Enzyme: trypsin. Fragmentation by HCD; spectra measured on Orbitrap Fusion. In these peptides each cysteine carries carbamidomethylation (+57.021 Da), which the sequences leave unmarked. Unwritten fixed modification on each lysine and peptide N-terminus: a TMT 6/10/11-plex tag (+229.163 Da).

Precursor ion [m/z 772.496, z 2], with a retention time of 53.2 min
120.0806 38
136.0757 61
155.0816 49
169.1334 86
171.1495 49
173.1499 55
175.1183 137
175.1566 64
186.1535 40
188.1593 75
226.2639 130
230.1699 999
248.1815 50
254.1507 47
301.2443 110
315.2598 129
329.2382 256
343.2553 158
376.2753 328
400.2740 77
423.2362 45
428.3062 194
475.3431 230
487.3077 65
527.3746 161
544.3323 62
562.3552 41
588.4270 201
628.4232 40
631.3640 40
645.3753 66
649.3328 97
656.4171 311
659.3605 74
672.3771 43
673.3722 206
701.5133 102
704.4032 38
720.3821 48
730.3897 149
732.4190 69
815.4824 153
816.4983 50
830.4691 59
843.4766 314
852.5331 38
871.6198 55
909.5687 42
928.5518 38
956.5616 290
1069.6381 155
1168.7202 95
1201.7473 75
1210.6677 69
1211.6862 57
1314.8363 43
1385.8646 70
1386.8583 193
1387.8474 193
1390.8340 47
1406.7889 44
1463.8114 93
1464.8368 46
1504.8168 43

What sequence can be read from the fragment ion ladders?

Charge 2+ and m/z 772.496 put the neutral mass of the precursor at 1542.977 Da.

For the y series, read from the C-terminus and start from water plus a proton (19.018):
y1 376.2753: +357.2575 = K(+229.16)
y2 475.3431: +99.0678 = V
y3 588.4270: +113.0839 = L/I
y4 701.5133: +113.0863 = L/I
y6 871.6198: +170.1065 = a gap that could be A + V, or G + L/I
y? 1201.7473: +330.1275 = an unresolved gap
Last y -> MH+ (whole peptide): 342.24 = L/I with the terminal +229.16

b-ion ladder, read starting at the N-terminus, from a single proton (1.007):
b1 343.2553: +342.2480 = L/I with the terminal +229.16
b2 400.2740: +57.0187 = G
b3 487.3077: +87.0337 = S
b4 544.3323: +57.0246 = G
b5 673.3722: +129.0399 = E
b6 730.3897: +57.0175 = G
b7 843.4766: +113.0869 = L/I
b8 956.5616: +113.0850 = L/I
b9 1069.6381: +113.0765 = L/I
b10 1168.7202: +99.0821 = V
Going from the last b ion to the whole peptide (MH+ minus water): 357.25 = K(+229.16)

The matching peptide is LGSGEGLIIVK; 1542.975 Da is its calculated mass. Telling L from I takes more than these masses.

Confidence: very strong, 99%
Assignments:
230.17 → tag ion
376.28 → y1
843.48 → b7
956.56 → b8
475.34 → y2
673.37 → b5
588.43 → y3
343.26 → b1
1069.64 → b9
815.48 → a7
730.39 → b6
315.26 → a1
701.51 → y4
1168.72 → b10
400.27 → b2
1201.75 → y10
645.38 → a5
487.31 → b3
544.33 → b4
871.62 → y6